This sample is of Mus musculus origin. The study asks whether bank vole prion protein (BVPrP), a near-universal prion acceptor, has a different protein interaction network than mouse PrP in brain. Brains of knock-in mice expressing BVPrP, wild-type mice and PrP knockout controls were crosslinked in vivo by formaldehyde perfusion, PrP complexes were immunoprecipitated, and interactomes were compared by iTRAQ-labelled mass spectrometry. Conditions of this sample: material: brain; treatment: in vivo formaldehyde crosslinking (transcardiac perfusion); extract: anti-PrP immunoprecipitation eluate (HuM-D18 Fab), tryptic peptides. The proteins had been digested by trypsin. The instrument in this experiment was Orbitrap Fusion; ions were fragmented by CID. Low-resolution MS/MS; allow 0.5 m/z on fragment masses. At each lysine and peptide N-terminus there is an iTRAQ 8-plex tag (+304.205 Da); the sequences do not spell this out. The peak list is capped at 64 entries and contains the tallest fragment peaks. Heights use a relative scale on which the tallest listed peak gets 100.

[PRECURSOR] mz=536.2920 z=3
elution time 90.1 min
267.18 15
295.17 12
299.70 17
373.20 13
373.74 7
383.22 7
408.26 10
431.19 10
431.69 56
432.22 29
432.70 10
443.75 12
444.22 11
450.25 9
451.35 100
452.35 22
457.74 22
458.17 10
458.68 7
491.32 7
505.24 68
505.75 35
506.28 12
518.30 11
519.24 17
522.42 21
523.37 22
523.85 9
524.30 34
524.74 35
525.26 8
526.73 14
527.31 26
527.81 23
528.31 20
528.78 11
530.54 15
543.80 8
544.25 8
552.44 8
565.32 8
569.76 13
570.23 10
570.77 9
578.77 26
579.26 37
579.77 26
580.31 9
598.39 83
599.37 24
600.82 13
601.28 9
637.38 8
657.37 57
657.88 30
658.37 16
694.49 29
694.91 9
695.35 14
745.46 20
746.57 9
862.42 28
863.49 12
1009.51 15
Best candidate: DEGANAFFK (prob. 98%)
Modified residues: only the fixed ones
Elemental formula: C59[13C]14H111N17[15N]2O21
Explained intensity: 36%
Bonds covered: 3 of 8
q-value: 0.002
Species: Mus musculus
Measured neutral mass: 1605.854 Da
Fragment ions:
267.18 15 = unknown
295.17 12 = unknown
299.70 17 = unknown
373.20 13 = unknown
373.74 7 = unknown
383.22 7 = unknown
408.26 10 = unknown
431.19 10 = unknown
431.69 56 = b6 2+
432.22 29 = unknown
432.70 10 = unknown
443.75 12 = unknown
444.22 11 = unknown
450.25 9 = unknown
451.35 100 = y1
452.35 22 = y1 M+1
457.74 22 = unknown
458.17 10 = unknown
458.68 7 = unknown
491.32 7 = unknown
505.24 68 = b7 2+
505.75 35 = unknown
506.28 12 = unknown
518.30 11 = unknown
519.24 17 = unknown
522.42 21 = unknown
523.37 22 = unknown
523.85 9 = unknown
524.30 34 = unknown
524.74 35 = unknown
525.26 8 = unknown
526.73 14 = unknown
527.31 26 = unknown
527.81 23 = unknown
528.31 20 = unknown
528.78 11 = unknown
530.54 15 = unknown
543.80 8 = unknown
544.25 8 = unknown
552.44 8 = unknown
565.32 8 = unknown
569.76 13 = unknown
570.23 10 = unknown
570.77 9 = unknown
578.77 26 = unknown
579.26 37 = b8 2+
579.77 26 = unknown
580.31 9 = unknown
598.39 83 = y2
599.37 24 = y2 M+1
600.82 13 = unknown
601.28 9 = unknown
637.38 8 = unknown
657.37 57 = unknown
657.88 30 = unknown
658.37 16 = unknown
694.49 29 = unknown
694.91 9 = unknown
695.35 14 = unknown
745.46 20 = y3
746.57 9 = y3 M+1
862.42 28 = b6
863.49 12 = b6 M+1
1009.51 15 = b7